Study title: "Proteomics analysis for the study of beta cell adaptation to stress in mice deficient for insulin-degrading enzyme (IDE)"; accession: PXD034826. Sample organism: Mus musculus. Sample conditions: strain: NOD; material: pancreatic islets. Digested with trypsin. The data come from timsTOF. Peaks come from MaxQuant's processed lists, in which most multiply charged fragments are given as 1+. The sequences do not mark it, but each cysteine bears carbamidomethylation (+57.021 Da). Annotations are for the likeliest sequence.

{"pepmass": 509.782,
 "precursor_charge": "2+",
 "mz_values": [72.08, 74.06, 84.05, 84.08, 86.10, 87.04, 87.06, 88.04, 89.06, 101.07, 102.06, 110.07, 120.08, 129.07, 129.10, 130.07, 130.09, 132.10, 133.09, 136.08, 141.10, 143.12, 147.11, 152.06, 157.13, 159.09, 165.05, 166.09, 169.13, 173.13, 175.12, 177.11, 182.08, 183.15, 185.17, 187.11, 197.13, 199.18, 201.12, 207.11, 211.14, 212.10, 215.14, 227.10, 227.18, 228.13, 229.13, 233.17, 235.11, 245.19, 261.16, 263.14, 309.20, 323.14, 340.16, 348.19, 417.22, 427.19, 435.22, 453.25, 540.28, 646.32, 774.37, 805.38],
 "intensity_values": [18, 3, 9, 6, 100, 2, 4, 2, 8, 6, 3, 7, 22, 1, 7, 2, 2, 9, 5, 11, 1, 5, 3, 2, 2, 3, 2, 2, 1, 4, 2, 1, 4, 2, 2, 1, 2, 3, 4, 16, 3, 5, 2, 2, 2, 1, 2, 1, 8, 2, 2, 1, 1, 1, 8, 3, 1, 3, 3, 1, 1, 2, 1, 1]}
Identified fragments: 132.10 y(1), 245.19 y(2), 235.11 b(2), 348.19 b(3), 435.22 b(4), 646.32 b(6), 774.37 b(7), 227.18 y(2)-H2O, 417.22 b(4)-H2O, 207.11 a(2), 173.13 int(LS-CO), 201.12 int(LS), 212.10 int(PN), 233.17 int(FL-CO), 261.16 int(FL), 340.16 int(PNQ), 427.19 int(SPNQ), 453.25 int(PNQI), 84.05 imm. Q-NH3, 86.10 imm. L/I, 87.06 imm. N, 101.07 imm. Q, 120.08 imm. F
Leading candidate: SFLSPNQIL
Probability: 75%
Also possible: none close
Observed mass: 1017.549 Da